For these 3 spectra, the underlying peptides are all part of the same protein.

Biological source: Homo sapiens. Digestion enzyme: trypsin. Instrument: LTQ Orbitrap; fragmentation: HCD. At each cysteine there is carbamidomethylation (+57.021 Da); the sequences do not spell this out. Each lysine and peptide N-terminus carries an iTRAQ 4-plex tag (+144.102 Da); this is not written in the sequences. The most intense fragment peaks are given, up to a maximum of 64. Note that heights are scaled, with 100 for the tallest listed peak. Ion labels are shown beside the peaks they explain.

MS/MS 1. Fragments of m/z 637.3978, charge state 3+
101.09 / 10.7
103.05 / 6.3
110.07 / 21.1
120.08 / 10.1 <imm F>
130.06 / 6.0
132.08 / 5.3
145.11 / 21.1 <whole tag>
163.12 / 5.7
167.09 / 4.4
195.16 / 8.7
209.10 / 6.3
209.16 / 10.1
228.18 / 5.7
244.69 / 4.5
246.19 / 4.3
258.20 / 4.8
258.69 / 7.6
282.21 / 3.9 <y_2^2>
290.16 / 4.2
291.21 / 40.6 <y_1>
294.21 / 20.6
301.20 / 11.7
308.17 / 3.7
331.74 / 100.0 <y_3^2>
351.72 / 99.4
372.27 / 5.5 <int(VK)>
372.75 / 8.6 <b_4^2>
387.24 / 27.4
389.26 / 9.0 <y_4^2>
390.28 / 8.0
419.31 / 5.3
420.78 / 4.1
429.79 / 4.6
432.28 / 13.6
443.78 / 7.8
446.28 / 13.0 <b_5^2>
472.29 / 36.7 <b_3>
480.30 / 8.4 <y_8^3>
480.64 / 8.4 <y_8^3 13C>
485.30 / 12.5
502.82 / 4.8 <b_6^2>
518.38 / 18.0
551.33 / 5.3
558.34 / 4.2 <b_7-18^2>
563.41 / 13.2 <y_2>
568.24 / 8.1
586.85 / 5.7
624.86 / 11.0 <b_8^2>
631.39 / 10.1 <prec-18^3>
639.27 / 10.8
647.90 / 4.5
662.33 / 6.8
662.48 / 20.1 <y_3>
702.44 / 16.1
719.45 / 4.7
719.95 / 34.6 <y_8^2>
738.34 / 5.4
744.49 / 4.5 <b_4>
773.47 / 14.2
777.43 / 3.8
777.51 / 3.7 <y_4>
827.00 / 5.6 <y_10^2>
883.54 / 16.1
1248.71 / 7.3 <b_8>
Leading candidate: LVDKFLEDVKK
Posterior probability: 0.99

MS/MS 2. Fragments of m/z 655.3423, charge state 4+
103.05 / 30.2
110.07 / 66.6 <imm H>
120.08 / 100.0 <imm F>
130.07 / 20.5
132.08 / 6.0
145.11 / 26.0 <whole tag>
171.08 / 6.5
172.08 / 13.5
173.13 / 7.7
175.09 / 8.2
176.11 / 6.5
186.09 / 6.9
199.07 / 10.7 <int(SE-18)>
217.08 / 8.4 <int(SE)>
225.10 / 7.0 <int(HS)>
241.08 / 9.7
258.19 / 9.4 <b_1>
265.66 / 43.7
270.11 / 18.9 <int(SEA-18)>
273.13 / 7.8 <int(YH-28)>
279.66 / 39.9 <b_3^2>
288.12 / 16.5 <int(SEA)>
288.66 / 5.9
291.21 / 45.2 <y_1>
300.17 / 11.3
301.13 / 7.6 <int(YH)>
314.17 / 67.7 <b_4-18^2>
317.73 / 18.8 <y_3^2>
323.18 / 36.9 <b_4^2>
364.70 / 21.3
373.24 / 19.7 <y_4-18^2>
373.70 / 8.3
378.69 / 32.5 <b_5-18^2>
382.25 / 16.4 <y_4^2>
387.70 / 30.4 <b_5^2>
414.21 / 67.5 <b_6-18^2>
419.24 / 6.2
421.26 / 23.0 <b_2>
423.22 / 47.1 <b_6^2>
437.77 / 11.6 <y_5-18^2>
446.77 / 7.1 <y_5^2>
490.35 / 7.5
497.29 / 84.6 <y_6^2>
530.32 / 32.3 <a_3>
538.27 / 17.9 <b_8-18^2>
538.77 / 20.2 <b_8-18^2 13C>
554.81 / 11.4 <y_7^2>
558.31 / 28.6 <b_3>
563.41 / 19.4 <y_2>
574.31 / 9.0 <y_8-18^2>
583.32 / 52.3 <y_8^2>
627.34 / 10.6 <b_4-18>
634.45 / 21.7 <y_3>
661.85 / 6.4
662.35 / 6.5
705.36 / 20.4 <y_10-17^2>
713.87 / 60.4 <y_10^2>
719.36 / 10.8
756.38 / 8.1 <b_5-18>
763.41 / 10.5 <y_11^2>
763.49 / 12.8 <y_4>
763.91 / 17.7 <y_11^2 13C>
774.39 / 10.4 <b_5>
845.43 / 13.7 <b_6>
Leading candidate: LYHSEAFTVNFGDTEEAKK
Posterior probability: 0.99

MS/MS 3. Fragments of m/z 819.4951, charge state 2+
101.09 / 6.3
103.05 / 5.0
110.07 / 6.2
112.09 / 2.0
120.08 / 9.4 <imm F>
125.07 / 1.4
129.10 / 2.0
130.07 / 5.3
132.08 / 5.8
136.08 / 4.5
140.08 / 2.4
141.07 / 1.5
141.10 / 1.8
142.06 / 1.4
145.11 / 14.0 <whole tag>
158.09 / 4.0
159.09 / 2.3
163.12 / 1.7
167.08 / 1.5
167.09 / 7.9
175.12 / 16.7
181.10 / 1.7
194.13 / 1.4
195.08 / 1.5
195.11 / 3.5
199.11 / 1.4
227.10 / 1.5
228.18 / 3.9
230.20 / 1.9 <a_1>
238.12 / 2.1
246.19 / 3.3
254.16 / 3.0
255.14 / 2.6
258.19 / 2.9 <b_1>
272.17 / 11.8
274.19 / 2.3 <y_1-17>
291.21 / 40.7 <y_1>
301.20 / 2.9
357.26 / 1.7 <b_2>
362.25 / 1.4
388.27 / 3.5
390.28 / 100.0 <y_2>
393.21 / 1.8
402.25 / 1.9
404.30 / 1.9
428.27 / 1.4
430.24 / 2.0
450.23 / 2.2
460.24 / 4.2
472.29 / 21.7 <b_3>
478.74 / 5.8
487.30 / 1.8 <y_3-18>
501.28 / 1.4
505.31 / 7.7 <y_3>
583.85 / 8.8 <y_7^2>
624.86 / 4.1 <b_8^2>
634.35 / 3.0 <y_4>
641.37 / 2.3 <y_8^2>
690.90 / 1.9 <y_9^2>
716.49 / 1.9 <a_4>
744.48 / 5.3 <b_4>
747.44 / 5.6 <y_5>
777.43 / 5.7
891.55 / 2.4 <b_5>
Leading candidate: LVDKFLEDVK
Posterior probability: 0.99

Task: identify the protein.
Alpha-1-antitrypsin (SERPINA1, P01009).

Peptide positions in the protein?
LVDKFLEDVK (150-159), LVDKFLEDVKK (150-160), LYHSEAFTVNFGDTEEAKK (161-179).

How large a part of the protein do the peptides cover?
30 of 418 residues (7%).